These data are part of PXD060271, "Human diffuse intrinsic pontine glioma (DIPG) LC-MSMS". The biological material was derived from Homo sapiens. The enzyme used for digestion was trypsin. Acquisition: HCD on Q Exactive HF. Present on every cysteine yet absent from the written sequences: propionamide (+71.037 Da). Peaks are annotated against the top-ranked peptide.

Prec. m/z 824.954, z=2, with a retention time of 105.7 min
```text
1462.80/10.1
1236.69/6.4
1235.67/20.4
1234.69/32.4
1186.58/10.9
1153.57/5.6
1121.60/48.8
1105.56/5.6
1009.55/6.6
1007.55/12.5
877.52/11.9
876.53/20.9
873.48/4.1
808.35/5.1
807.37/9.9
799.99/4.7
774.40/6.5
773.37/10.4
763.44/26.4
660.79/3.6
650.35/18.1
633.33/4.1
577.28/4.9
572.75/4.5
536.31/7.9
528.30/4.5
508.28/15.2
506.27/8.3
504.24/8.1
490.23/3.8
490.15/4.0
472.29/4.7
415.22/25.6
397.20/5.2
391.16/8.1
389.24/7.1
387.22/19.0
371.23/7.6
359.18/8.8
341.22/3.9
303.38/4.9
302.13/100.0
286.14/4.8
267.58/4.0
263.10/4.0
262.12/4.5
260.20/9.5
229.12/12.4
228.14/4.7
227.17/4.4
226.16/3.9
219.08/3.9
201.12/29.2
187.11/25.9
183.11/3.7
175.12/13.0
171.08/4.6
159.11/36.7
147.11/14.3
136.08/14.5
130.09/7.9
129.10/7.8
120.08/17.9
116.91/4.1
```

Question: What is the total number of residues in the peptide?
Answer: The peptide is 14 residues long.

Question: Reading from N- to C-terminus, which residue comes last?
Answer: Lysine [K].

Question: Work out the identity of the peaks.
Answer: 302.13 b3; 1121.60 y9; 159.11 a2; 1234.69 y10; 201.12 int(DI-28); 763.44 y6; 187.11 b2; 415.22 b4; 876.53 y7; 387.22 a4; 650.35 y5; 120.08 immonium F; 147.11 y1; 1007.55 y8; 229.12 int(DI); 1462.80 y12; 260.20 y2; 359.18 int(INM); 504.24 int(LNFE); 391.16 int(NFE); 536.31 y4; 130.09 y1-17; 129.10 y1-18; 371.23 y3-18; 389.24 y3; 397.20 b4-18; 228.14 int(IN); 262.12 int(NF); 528.30 b5; 227.17 int(II); 633.33 y5-17; 341.22 int(IIN)

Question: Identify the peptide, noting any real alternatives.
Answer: SVDIINMLLNFEIK
Probability: 99%

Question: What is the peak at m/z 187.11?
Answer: For m/z 187.11, the assignment is b2: the first 2 residues (SV), charge 1+.

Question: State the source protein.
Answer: Intermembrane lipid transfer protein VPS13C (VPS13C, Q709C8), residues 1419 to 1432.

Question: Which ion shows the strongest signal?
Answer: For m/z 302.13, the assignment is b3: the first 3 residues (SVD), charge 1+.

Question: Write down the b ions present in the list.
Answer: b2, b3, b4 and b5.